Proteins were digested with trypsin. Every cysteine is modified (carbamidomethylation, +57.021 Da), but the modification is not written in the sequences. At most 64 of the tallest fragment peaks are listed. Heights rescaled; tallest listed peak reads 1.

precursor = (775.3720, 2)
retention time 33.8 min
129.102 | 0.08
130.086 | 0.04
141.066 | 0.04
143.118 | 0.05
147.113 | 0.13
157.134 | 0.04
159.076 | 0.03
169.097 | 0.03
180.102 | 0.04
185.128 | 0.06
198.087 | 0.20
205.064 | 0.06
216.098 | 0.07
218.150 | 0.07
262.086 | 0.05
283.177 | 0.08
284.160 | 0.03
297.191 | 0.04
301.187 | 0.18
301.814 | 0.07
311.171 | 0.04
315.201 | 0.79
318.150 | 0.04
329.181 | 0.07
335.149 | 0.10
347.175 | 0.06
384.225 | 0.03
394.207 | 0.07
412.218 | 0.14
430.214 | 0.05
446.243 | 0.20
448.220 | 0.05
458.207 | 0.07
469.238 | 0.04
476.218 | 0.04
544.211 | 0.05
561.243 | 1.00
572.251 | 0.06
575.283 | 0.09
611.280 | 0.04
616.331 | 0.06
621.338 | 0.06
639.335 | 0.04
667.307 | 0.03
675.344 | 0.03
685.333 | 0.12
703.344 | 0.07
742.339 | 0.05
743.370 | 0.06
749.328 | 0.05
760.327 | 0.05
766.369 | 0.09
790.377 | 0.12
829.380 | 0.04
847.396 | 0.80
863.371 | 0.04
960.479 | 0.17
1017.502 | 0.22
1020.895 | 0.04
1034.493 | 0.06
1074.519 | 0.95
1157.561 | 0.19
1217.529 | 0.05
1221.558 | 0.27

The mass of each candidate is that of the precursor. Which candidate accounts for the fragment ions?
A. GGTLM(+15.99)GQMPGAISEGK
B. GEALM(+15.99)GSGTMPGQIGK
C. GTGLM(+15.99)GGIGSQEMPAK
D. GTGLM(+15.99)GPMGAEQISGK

Choose C, GTGLM(+15.99)GGIGSQEMPAK. Matching the b and y ions to the spectrum gives 8 for A, 1 for B, 17 for C and 9 for D.

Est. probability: 99%
Assignments: 129.10 [y1-H2O]; 130.09 [y1-NH3]; 141.07 [b2-H2O]; 147.11 [y1]; 159.08 [b2]; 169.10 [PA internal]; 198.09 [b3-H2O]; 205.06 [M(+15.99)G internal]; 216.10 [b3]; 218.15 [y2]; 262.09 [M(+15.99)GG internal]; 297.19 [y3-H2O]; 301.19 [a4]; 311.17 [b4-H2O]; 315.20 [y3]; 318.15 [GLM(+15.99) internal]; 329.18 [b4]; 412.22 [b5-CH4SO]; 446.24 [y4]; 448.22 [a5]; 458.21 [b5-H2O]; 469.24 [b6-CH4SO]; 476.22 [b5]; 572.25 [b7-H2O]; 575.28 [y5]; 611.28 [y12++]; 675.34 [a8]; 685.33 [b8-H2O]; 703.34 [b8]; 743.37 [precursor-CH4SO++]; 766.37 [precursor-H2O++]; 790.38 [y7]; 829.38 [b10-H2O]; 847.40 [b10]; 960.48 [y9]; 1017.50 [y10]; 1074.52 [y11]; 1157.56 [y12-CH4SO]; 1217.53 [b13-H2O]; 1221.56 [y12]